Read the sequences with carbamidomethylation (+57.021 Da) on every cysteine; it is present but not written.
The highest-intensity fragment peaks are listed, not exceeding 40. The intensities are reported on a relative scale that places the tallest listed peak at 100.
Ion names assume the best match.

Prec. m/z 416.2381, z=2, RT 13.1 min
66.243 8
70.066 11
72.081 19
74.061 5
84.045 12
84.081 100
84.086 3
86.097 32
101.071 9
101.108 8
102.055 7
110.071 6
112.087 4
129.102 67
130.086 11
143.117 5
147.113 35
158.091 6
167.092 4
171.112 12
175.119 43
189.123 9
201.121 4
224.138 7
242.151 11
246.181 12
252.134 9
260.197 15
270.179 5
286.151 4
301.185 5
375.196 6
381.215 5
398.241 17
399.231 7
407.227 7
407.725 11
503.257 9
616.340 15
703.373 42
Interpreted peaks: {"y1": 175.119, "y3": 375.196, "y4": 503.257, "y4++": 252.134, "y5": 616.340, "y6": 703.373, "y1-NH3": 158.091, "y2-H2O": 286.151, "a1": 101.108, "precursor-NH3++": 407.725, "imm(E-H2O)": 84.045, "imm(K-NH3)": 84.081, "imm(L/I)": 86.097, "imm(Q)": 101.071, "imm(E)": 102.055, "imm(R-NH3)": 112.087}
Best candidate: KSLQAER - 99%
Chemical formula: C34H62N12O12
Matched intensity: 52%
Backbone bonds with an ion: 5 of 6
Source protein: Arginine--tRNA ligase, cytoplasmic (RARS1, P54136)
Species: Homo sapiens
Order not shown by the fragments: A5-E6

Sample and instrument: Organism: Homo sapiens. The protein sample was treated with trypsin for digestion. Which instrument and fragmentation? Q Exactive Plus and HCD.